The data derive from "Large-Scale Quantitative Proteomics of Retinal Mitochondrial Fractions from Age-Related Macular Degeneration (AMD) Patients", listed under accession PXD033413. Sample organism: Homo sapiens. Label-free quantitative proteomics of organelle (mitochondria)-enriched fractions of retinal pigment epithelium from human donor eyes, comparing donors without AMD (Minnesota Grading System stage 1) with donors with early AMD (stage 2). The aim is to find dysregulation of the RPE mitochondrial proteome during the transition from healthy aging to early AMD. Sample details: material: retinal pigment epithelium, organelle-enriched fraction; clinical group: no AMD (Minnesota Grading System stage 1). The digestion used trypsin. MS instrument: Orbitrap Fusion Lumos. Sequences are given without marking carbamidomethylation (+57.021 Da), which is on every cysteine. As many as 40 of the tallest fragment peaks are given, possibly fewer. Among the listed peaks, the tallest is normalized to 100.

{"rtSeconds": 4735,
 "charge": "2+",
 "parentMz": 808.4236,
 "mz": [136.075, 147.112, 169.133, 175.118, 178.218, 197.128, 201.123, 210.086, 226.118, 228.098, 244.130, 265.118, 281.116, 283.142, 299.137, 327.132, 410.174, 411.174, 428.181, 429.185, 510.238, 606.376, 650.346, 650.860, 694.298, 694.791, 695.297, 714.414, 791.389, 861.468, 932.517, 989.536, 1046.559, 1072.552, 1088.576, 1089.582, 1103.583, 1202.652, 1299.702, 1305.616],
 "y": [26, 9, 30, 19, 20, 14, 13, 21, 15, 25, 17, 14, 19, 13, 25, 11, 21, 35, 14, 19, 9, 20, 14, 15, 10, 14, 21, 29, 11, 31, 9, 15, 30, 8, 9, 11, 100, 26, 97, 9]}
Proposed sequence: GSTAPVGGGAFPTIVER
Confidence: firm
Other contenders: -
Formula: C71H114N20O23
Calculated monoisotopic mass: 1614.8366 Da
Mass error: -2.4 ppm
Cleavages seen: 8 of 16
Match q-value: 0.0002
Taxon: Homo sapiens
Observed mass: 1614.833 Da
Order not shown by the fragments: G1-A4, A10-F11, P12-E16
Ions assigned: 169.133 int PV-CO | 175.118 y(1)+ | 197.128 int PV | 228.098 b(3)-H2O+ | 299.137 b(4)-H2O+ | 650.346 y(13)++ | 714.414 y(6)+ | 932.517 y(8)+ | 989.536 y(9)+ | 1046.559 y(10)+ | 1103.583 y(11)+ | 1202.652 y(12)+ | 1299.702 y(13)+